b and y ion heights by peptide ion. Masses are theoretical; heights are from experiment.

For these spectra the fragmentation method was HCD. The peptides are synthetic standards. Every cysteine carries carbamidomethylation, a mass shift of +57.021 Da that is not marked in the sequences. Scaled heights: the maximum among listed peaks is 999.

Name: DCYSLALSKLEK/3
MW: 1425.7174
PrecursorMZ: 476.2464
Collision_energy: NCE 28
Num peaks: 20
147.113 90 y1
276.065 380 b2
276.155 30 y2
302.687 30 y5++
359.229 60 y6++
389.239 50 y3
394.747 150 y7++
439.128 30 b3
451.289 190 y8++
494.806 629 y9++
517.334 40 y4
526.160 30 b4
576.337 999 y10++
604.366 260 y5
656.352 90 y11++
710.281 20 b6
717.451 250 y6
788.488 340 y7
901.572 110 y8
988.604 70 y9

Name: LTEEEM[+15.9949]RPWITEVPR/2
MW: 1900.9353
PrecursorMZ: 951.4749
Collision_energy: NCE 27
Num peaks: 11
175.119 182 y1
272.172 454 y2
371.240 999 y3
601.330 272 y5
650.845 636 y10++
715.366 363 y11++
779.888 454 y12++
905.403 182 b7
997.547 818 y8
1531.710 363 b12
1630.778 182 b13

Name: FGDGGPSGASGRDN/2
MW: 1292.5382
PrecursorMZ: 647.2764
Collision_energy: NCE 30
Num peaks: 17
133.061 140 y1
205.097 529 b2
320.124 100 b3
377.146 270 b4
430.696 689 y9++
434.167 190 b5
459.207 440 y10++
461.210 370 y4
545.231 330 y12++
548.242 759 y5
619.279 589 y6
676.301 759 y7
746.310 150 b9
763.333 390 y8
860.386 909 y9
917.407 999 y10
1089.456 470 y12

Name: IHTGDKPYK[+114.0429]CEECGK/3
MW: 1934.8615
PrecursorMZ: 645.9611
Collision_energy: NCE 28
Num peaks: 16
147.113 10 y1
204.134 20 y2
251.150 450 b2
352.198 50 b3
364.165 30 y3
493.208 20 y4
642.771 60 y9++
706.818 50 y10++
764.332 30 y11++
782.281 50 y6
786.859 10 b12++
792.843 150 y12++
843.367 999 y13++
911.896 30 y14++
1024.419 40 y7
1284.535 60 y9

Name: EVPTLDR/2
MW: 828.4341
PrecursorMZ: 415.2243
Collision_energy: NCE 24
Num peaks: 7
175.119 20 y1
229.118 60 b2
290.146 20 y2
301.169 999 y5++
403.230 50 y3
504.278 70 y4
601.330 340 y5

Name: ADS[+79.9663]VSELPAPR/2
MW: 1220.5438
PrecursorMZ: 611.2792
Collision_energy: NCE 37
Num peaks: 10
175.119 70 y1
187.071 60 b2
272.172 140 y2
343.209 60 y3
354.070 50 b3
440.262 999 y4
553.346 440 y5
682.388 240 y6
769.420 929 y7
868.489 70 y8

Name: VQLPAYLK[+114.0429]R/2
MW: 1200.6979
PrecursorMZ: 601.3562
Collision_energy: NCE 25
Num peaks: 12
175.119 10 y1
228.134 609 b2
341.218 230 b3
417.257 20 y2
431.251 200 y6++
487.793 210 y7++
530.341 30 y3
551.822 10 y8++
693.404 30 y4
764.441 40 y5
861.494 999 y6
974.578 300 y7

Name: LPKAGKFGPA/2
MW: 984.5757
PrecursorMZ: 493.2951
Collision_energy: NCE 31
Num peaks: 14
187.108 100 y2
211.144 70 b2
244.129 50 y3
339.239 30 b3
388.227 300 y8++
391.198 30 y4
410.276 20 b4
436.753 999 y9++
519.293 30 y5
576.314 200 y6
647.351 609 y7
775.446 400 y8
799.482 20 b8
872.499 130 y9